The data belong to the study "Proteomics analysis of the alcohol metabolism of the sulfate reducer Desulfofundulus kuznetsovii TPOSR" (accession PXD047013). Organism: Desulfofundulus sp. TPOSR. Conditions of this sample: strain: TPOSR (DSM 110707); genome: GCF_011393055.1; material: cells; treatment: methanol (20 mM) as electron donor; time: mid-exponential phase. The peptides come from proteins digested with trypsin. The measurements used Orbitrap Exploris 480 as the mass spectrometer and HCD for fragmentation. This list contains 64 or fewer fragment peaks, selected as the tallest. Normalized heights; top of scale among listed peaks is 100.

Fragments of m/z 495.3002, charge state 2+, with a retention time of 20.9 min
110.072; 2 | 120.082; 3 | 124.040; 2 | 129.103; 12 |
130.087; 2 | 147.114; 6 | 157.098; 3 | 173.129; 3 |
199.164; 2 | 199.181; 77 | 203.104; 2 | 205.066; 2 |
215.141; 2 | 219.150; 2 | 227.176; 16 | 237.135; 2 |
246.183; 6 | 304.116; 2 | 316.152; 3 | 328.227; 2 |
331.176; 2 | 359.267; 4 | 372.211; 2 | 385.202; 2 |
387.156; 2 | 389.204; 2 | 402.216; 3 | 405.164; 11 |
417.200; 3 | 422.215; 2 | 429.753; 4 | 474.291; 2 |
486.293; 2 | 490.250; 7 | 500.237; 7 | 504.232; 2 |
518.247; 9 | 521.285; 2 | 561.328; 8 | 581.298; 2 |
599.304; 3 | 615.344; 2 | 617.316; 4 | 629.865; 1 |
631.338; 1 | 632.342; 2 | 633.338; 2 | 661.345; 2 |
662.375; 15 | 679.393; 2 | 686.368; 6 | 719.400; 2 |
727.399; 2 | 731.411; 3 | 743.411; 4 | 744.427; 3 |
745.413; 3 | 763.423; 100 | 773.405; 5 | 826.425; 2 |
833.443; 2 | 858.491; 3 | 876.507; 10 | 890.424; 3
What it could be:
1. LITTSDIVK, firm, 99%
PTMs: none; Molecular formula: C44H80N10O15; Calculated mass: 988.5805 Da; Mass error: +5.4 ppm; Intensity explained: 73%; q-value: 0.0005; Observed mass: 988.586 Da
Identified fragments: {"147.114": "y_1", "246.183": "y_2", "359.267": "y_3", "474.291": "y_4", "561.328": "y_5", "662.375": "y_6", "763.423": "y_7", "876.507": "y_8", "227.176": "b_2", "328.227": "b_3", "631.338": "b_6", "129.103": "y_1-H2O", "130.087": "y_1-NH3", "745.413": "y_7-H2O", "858.491": "y_8-H2O", "429.753": "y_8-H2O^2", "199.181": "a_2", "486.293": "p-H2O^2", "203.104": "int. TT", "215.141": "int. IT", "304.116": "int. TSD", "316.152": "int. SDI", "405.164": "int. TTSD", "417.200": "int. TSDI"}